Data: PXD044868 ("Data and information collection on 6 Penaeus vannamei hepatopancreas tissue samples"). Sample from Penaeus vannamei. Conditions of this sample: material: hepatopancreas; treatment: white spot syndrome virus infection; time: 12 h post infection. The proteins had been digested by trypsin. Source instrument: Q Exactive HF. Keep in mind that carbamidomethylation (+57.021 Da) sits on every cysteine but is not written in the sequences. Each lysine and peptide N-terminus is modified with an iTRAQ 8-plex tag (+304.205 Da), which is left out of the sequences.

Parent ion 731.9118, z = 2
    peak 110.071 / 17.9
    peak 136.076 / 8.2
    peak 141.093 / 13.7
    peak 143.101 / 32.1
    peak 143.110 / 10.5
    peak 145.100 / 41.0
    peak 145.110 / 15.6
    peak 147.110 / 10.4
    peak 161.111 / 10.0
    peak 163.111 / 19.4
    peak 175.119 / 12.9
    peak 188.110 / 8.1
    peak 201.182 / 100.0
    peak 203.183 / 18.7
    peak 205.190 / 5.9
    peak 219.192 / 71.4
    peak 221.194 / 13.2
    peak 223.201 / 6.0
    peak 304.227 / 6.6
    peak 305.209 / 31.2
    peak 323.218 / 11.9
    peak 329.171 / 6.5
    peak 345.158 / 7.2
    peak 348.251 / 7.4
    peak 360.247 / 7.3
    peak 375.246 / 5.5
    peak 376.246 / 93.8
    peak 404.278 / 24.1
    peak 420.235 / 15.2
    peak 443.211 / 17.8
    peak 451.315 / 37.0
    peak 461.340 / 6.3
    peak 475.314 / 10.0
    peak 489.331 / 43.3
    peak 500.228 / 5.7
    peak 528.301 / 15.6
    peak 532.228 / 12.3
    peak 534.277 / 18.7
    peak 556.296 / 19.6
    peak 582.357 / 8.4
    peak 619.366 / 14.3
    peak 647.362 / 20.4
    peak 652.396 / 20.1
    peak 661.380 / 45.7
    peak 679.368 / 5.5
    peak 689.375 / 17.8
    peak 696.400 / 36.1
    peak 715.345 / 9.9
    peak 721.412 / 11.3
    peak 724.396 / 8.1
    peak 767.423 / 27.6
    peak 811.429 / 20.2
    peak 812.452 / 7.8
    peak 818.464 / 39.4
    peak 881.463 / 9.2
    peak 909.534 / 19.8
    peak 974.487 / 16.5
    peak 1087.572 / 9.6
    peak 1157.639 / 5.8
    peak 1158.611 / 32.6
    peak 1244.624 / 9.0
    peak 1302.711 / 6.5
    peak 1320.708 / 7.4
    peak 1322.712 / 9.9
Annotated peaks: 451.315 (y1) | 582.357 (y2) | 696.400 (y3) | 811.429 (y4) | 974.487 (y5) | 1087.572 (y6) | 376.246 (b1) | 489.331 (b2) | 652.396 (b3) | 767.423 (b4) | 881.463 (b5) | 679.368 (y3-NH3) | 348.251 (a1) | 461.340 (a2) | 136.076 (immonium Y) | 305.209 (tag ion)
Assignment: AIYN(deam)NMK
Posterior probability: 0.99
Could also be: none
Modified residues: deamidation on N4 | Molecular formula: C51[13C]14H107N15[15N]2O18S | Calculated monoisotopic mass: 1461.8111 Da | Precursor mass error: -1.4 ppm | Intensity explained: 31% | Bond coverage: 6 of 6 | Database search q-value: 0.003 | Precursor neutral mass: 1461.809 Da